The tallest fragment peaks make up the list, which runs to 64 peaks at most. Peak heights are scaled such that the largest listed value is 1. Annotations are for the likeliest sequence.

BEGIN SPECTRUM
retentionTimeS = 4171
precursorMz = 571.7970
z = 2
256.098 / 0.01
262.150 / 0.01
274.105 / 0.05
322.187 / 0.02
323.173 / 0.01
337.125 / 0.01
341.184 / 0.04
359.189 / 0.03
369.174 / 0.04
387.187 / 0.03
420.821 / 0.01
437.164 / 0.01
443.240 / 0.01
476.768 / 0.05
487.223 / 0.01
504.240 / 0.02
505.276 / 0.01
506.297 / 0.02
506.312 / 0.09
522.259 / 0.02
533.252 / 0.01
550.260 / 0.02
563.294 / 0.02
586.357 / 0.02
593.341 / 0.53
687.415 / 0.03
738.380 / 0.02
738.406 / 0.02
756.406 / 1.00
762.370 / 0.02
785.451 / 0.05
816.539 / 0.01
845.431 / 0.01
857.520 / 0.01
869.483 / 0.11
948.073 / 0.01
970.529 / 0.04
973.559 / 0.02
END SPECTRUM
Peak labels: 756.406 [y(6)], 593.341 [y(5)], 869.483 [y(7)], 506.312 [y(4)], 274.105 [b(3)], 476.768 [y(8)-18^2], 970.529 [y(8)], 369.174 [b(4)-18], 387.187 [b(4)], 738.406 [y(6)-18], 522.259 [a(5)], 563.294 [precursor-17^2], 550.260 [b(5)], 322.187 [y(2)], 256.098 [b(3)-18]
Assignment: GDTLYSIAFR, secure
Mods: none; Calculated monoisotopic mass: 1141.5768 Da; Precursor mass error: +2.3 ppm; Residues the ladder does not order: G1-D2, I7-A8, F9-R10

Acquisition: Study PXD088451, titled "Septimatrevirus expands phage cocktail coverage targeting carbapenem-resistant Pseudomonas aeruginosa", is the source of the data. The peptides result from digestion with trypsin. Spectra from timsTOF HT.